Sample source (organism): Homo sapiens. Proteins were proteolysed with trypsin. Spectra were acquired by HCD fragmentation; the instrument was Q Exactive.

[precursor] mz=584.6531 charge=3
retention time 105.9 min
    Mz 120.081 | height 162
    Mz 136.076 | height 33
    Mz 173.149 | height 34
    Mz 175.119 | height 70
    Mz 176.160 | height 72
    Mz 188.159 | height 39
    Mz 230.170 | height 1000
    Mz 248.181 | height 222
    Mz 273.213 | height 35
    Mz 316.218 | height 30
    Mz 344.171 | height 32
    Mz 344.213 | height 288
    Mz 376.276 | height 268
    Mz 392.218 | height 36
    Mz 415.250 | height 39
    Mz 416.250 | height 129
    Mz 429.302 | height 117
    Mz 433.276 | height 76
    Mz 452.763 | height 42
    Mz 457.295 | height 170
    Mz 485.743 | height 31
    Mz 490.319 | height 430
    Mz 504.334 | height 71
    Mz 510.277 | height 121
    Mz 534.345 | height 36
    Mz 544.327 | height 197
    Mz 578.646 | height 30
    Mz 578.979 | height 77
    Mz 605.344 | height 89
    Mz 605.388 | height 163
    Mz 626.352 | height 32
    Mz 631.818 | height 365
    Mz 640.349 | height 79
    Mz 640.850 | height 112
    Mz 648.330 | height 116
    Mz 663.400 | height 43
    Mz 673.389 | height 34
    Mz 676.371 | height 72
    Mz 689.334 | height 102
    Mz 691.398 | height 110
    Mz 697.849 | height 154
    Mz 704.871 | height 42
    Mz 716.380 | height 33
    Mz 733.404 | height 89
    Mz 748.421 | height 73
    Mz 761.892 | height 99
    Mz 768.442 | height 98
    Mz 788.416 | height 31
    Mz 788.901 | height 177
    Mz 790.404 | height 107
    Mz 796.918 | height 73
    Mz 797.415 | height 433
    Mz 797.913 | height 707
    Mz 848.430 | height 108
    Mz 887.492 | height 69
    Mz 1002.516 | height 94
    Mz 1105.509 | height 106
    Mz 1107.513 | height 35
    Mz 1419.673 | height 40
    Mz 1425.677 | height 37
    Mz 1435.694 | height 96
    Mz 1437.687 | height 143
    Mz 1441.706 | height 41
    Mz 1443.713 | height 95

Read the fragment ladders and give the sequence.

At charge 3+, a precursor m/z of 584.6531 gives a neutral mass of 1750.937 Da.

y series read C-terminus first; origin at water plus a proton (19.018):
y1 376.276: +357.258 = K(+229.16)
y2 490.319: +114.043 = N
y3 605.344: +115.025 = D
y4 733.404: +128.060 = Q
y5 848.430: +115.026 = D
The last y ion falls 903.51 short of MH+, which corresponds to a gap (residues unknown)

For the b series, read from the N-terminus and start from a proton (1.007):
b1 344.213: +343.206 = N with the terminal +229.16
b2 457.295: +113.082 = L/I
b3 544.327: +87.032 = S
b4 691.398: +147.071 = F
b5 748.421: +57.023 = G

Joining the ladders at b 748.421 and y 848.430: 156.10 = R

[+229.1629]-NISFGRDQDNK[+229.1629] is the matched peptide, and its calculated mass is 1750.937 Da. The steps do not tell L from I, so the letters chosen there are not shown by the ladders.

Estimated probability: 0.99
What each peak is: {"120.081": "immonium F", "230.170": "intact tag", "316.218": "a1", "344.213": "b1", "376.276": "y1", "429.302": "a2", "452.763": "b6^2+", "457.295": "b2", "490.319": "y2", "510.277": "b7^2+", "544.327": "b3", "578.646": "precursor-18^3+", "578.979": "precursor-17^3+", "605.344": "y3", "631.818": "b9^2+", "648.330": "y9^2+", "663.400": "a4", "673.389": "b4-18", "691.398": "b4", "704.871": "y10^2+", "716.380": "y4-17", "733.404": "y4", "748.421": "b5", "848.430": "y5", "887.492": "b6-17", "1002.516": "b7-17"}